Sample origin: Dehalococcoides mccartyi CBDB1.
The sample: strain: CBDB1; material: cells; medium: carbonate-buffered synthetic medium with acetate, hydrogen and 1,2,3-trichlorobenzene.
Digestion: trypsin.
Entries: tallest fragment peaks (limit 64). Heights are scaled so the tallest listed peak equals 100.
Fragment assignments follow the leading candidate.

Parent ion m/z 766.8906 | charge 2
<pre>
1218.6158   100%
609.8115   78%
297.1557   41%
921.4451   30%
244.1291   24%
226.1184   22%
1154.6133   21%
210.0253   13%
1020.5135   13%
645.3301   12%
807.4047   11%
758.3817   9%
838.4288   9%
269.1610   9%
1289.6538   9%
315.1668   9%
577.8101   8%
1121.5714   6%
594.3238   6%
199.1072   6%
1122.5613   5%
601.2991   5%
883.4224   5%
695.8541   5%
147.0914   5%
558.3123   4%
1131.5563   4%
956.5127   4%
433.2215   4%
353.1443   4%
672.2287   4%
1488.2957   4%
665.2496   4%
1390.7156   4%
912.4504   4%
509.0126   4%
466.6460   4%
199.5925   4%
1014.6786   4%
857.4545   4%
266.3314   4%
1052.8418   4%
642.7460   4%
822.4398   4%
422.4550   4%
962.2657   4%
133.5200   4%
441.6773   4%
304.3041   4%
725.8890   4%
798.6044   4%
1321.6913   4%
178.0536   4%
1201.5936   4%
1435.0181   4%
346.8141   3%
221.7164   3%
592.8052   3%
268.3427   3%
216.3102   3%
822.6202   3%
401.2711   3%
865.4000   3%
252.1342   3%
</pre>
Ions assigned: 807.4047 [y7]; 921.4451 [y8]; 1020.5135 [y9]; 1121.5714 [y10]; 1218.6158 [y11]; 609.8115 [y11++]; 1289.6538 [y12]; 645.3301 [y12++]; 695.8541 [y13++]; 244.1291 [b3]; 315.1668 [b4]; 912.4504 [b10]; 857.4545 [y8-CH4SO]; 956.5127 [y9-CH4SO]; 1154.6133 [y11-CH4SO]; 1201.5936 [y11-NH3]; 577.8101 [y11-CH4SO++]; 601.2991 [y11-NH3++]; 226.1184 [b3-H2O]; 297.1557 [b4-H2O]; 594.3238 [b7-H2O]; 758.3817 [precursor-NH3++]; 199.1072 [int PT]
Best match: AATAPTVNGEM(ox)SVLR (99%)
PTMs: oxidation on M11 | Formula: C63H109N19O23S | Precursor mass error: +0.1 ppm | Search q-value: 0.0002 | From protein: Type II secretion system protein GspE (gspE, A0A916KN17) | Organism: Dehalococcoides mccartyi | Order not fixed by the main ion series: G9-E10, M11-R15